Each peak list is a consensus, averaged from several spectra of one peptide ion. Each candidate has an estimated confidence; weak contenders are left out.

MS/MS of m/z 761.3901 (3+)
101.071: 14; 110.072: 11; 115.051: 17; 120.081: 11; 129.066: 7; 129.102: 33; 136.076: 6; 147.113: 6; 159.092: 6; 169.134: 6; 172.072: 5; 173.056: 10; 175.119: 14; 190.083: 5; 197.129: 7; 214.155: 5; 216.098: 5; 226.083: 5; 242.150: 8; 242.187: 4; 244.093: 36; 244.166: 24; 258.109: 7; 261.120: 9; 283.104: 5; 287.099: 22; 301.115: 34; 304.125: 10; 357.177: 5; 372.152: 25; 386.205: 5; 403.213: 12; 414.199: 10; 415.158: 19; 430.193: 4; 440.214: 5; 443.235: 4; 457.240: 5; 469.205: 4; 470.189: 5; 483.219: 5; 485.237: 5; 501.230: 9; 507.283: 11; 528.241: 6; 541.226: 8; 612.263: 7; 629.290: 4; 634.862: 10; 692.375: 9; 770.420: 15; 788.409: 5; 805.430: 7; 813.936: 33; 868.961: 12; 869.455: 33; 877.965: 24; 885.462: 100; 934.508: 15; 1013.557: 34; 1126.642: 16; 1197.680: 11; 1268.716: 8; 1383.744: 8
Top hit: [Carbamyl]-AGDQIQSGVDAAIKPGNTLPMR (prob. 0.99)
PTMs: carbamylation on the N-terminus | Theoretical neutral mass: 2281.1485 Da | Bonds covered: 16 of 21 | Stretches of unproven order: G8-V9, G16-L19, P20-M21
What each peak is:
Q immonium	101.07
b1	115.05
b2	172.07
int GD	173.06
y1	175.12
int QI-CO	214.16
int QS	216.10
int QI	242.15
int IK	242.19
int DQ	244.09
int DAA	258.11
b3	287.10
int GDQ	301.12
int DQI	357.18
int IQSG	386.21
y3	403.21
int GDQI	414.20
b4	415.16
y8^2+	443.24
int QIQS	457.24
int DQIQ	485.24
y9^2+	507.28
b5	528.24
y12^2+	634.86
y13^2+	692.38
y15^2+	770.42
y7	788.41
y16-NH3^2+	805.43
y16^2+	813.94
y17-H2O^2+	868.96
y17-NH3^2+	869.46
y17^2+	877.97
y8	885.46
y18^2+	934.51
y9	1013.56
y10	1126.64
y11	1197.68
y12	1268.72
y13	1383.74

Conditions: Species sampled: Escherichia coli. Which fragmentation method? HCD.